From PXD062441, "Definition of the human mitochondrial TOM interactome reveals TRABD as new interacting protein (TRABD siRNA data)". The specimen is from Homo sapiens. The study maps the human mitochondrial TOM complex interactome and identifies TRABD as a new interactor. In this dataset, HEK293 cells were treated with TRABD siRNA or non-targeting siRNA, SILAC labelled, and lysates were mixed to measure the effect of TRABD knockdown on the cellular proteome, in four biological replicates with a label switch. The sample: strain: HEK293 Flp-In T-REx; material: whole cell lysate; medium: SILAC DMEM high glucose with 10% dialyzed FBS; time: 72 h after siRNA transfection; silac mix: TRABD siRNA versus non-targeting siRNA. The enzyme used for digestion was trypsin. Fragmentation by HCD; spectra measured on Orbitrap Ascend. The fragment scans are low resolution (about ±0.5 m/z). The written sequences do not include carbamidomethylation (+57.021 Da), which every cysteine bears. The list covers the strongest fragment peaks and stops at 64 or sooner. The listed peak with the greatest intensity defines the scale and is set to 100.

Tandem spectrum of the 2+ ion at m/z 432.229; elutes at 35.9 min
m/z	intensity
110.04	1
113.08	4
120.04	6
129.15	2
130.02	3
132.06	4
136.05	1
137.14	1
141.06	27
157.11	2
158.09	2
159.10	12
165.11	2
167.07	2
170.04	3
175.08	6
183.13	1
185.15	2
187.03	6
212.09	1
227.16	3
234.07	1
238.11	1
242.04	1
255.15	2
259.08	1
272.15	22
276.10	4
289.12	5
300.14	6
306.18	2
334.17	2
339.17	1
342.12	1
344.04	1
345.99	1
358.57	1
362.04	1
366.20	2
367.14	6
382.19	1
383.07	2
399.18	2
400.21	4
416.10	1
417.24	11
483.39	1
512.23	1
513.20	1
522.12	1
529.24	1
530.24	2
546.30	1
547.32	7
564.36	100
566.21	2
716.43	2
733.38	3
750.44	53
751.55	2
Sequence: ESVFQPR via the M+1 peak - 85%
Monoisotopic mass: 861.4345 Da
Neutral mass: 862.443 Da (M+1 peak)
Labelled peaks:
110.04	1	?
113.08	4	?
120.04	6	imm F
129.15	2	?
130.02	3	?
132.06	4	?
136.05	1	?
137.14	1	?
141.06	27	?
157.11	2	?
158.09	2	y1-NH3
159.10	12	?
165.11	2	?
167.07	2	?
170.04	3	?
175.08	6	y1
183.13	1	?
185.15	2	?
187.03	6	?
212.09	1	?
227.16	3	?
234.07	1	?
238.11	1	?
242.04	1	?
255.15	2	y2-NH3
259.08	1	?
272.15	22	y2
276.10	4	?
289.12	5	?
300.14	6	?
306.18	2	?
334.17	2	?
339.17	1	?
342.12	1	?
344.04	1	?
345.99	1	?
358.57	1	?
362.04	1	?
366.20	2	?
367.14	6	y6++
382.19	1	?
383.07	2	?
399.18	2	?
400.21	4	y3
416.10	1	?
417.24	11	?
483.39	1	?
512.23	1	?
513.20	1	?
522.12	1	?
529.24	1	?
530.24	2	y4-NH3
546.30	1	?
547.32	7	y4
564.36	100	?
566.21	2	?
716.43	2	?
733.38	3	y6
750.44	53	?
751.55	2	?